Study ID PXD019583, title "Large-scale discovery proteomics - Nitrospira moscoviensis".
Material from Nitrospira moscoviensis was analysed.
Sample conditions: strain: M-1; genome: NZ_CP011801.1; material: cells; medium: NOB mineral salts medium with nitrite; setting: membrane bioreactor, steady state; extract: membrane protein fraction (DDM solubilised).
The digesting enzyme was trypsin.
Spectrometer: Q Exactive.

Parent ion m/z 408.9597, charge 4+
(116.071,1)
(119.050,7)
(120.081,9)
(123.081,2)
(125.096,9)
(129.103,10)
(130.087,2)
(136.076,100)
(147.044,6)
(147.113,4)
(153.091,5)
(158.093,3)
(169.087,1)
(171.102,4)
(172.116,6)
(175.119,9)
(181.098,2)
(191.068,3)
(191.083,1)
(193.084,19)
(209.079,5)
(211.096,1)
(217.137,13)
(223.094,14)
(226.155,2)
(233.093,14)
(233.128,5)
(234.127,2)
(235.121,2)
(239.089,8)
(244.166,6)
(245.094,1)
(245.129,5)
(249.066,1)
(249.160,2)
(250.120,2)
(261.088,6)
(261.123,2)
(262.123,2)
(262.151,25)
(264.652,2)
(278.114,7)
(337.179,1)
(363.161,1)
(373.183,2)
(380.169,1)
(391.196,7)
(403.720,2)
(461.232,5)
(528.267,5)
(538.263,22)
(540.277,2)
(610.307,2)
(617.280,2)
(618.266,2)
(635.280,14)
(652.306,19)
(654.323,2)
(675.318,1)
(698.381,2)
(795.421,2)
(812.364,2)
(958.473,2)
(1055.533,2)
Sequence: (+42.01)-KMLYPYEERHPK (45%); alternatively K(+42.01)MLYPYEERHPK (45%)
The fragments leave the site open.
Peak annotations, taking the likeliest candidate: 129.103: y1-H2O; 130.087: y1-NH3; 136.076: imm. Y; 147.113: y1; 226.155: y2-H2O; 244.166: y2; 528.267: y8^2; 795.421: y6; 958.473: y7; 1055.533: y8